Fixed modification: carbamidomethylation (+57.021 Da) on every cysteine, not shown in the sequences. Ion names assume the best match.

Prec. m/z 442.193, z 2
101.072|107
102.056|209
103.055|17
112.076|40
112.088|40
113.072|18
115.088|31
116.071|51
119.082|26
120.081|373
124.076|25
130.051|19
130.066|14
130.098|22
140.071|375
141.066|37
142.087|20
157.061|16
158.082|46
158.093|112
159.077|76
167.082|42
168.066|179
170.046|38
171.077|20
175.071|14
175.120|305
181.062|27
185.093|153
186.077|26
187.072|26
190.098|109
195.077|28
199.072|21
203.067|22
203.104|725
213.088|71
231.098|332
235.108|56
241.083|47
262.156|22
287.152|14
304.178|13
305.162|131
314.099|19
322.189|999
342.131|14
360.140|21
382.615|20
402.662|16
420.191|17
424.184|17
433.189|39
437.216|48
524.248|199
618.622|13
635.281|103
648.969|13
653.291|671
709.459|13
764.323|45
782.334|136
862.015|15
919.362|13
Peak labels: y1 (175.12); y2 (322.19); y3 (437.22); y4 (524.25); y5 (653.29); y6 (782.33); b2 (231.10); b3 (360.14); y1-NH3 (158.09); y2-H2O (304.18); y2-NH3 (305.16); y3-NH3 (420.19); y5-H2O (635.28); y6-H2O (764.32); b2-H2O (213.09); b3-H2O (342.13); a2 (203.10); prec-H2O²⁺ (433.19); SD-CO internal (175.07); SD internal (203.07); Imm-E (102.06); Imm-R-NH3 (112.09); Imm-F (120.08)
Match: TEESDFR
How sure: almost certain, 99%
Other candidates: -
Mods: none | Elemental formula: C36H54N10O16 | Matched intensity: 71% | Precursor neutral mass: 882.371 Da | Stretches of unproven order: none

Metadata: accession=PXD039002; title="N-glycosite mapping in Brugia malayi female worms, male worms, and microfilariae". This one is from Brugia malayi. Recorded for this sample: material: whole worms; time: adult male; treatment: PNGase F deglycosylation in 18O water; extract: total tryptic peptides (no enrichment). Enzyme: trypsin. Tandem mass spectra were obtained on Q Exactive.